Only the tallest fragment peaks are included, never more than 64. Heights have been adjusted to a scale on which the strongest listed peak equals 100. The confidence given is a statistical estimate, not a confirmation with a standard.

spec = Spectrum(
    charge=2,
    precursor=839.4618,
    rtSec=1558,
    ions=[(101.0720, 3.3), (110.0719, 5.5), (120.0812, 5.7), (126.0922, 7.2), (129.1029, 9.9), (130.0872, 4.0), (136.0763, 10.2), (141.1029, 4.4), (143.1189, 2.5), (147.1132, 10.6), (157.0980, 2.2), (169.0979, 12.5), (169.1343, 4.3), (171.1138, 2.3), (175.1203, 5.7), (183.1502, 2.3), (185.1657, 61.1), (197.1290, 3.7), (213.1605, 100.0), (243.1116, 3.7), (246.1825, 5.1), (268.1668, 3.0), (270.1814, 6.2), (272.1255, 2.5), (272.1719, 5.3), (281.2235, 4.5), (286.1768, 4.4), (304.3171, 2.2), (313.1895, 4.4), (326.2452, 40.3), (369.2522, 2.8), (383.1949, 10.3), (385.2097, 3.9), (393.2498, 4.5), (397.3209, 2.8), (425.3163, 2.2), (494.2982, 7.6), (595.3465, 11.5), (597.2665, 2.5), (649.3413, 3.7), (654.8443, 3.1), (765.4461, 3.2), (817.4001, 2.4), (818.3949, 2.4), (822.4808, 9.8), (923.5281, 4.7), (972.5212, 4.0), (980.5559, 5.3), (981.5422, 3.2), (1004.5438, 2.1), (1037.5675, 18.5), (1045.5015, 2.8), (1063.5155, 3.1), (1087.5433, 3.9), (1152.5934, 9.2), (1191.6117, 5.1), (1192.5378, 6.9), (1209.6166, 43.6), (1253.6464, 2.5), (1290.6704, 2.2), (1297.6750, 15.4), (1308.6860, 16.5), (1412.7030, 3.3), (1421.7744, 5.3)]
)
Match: LVIVGDGGTGK[+86.0004]TTFVK (confidence 70%); or LVLVGDGGTGK[+86.0004]TTFVK (confidence 25%)
These differ only by I and L, which have the same mass.
Measured neutral mass: 1676.909 Da
Peak assignments, assuming the first:
ion	m/z
immonium F	120.0812
y1-H2O	129.1029
y1-NH3	130.0872
y1	147.1132
internal VG	157.0980
a2	185.1657
b2	213.1605
y2	246.1825
internal IVG	270.1814
internal GK[+86.0004]	272.1255
b3	326.2452
internal VIVG	369.2522
internal IVGD	385.2097
y3	393.2498
a4	397.3209
b4	425.3163
y4	494.2982
y5	595.3465

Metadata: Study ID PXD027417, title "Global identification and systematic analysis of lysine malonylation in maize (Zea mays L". The sample originates from Zea mays. Qualitative survey of lysine malonylation in maize young leaves. Leaf protein pooled from three plants was digested, fractionated and enriched with an anti-malonyllysine antibody, then analysed by LC-MS/MS to map malonylation sites; there is no comparison between conditions. Conditions of this sample: strain: Qingnong-11; material: young leaves; time: four-leaf stage; setting: greenhouse, 25 °C; extract: anti-malonyllysine antibody enrichment of tryptic peptides. Digestion of the proteins employed trypsin. Instrument: Q Exactive Plus; fragmentation: HCD.